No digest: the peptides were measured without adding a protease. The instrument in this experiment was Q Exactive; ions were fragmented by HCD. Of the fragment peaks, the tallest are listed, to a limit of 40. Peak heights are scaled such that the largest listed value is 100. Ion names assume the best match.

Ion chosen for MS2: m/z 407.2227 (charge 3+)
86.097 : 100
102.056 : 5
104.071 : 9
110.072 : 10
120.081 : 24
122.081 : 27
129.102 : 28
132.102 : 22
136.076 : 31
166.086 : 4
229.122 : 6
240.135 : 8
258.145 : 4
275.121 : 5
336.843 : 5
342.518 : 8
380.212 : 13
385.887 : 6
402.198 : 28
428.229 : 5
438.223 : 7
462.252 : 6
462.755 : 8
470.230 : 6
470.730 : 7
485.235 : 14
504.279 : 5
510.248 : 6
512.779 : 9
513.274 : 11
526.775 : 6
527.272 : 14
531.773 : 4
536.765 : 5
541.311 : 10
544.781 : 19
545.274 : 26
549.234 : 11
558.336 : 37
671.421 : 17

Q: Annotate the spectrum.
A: L/I immonium at 86.10 | E immonium at 102.06 | y1+ at 132.10 | b2-H2O+ at 240.14 | b2+ at 258.15 | b5++ at 275.12 | prec-CH4SO+++ at 385.89 | b4+ at 402.20 | b8++ at 438.22 | b5-CH4SO+ at 485.24 | y5-NH3+ at 541.31 | b10++ at 544.78 | b5+ at 549.23 | y5+ at 558.34 | y6+ at 671.42

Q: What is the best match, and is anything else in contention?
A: KESGM(ox)LGRVNL
Chance of being right: 0.90

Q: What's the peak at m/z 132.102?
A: At m/z 132.102: y1+, corresponding to the last residue (L), charge 1+.

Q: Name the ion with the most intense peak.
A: The ion L/I immonium accounts for m/z 86.097: the immonium ion of leucine or isoleucine.

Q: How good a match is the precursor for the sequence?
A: Referenced to the computed m/z of 407.2203, the error is +5.9 ppm.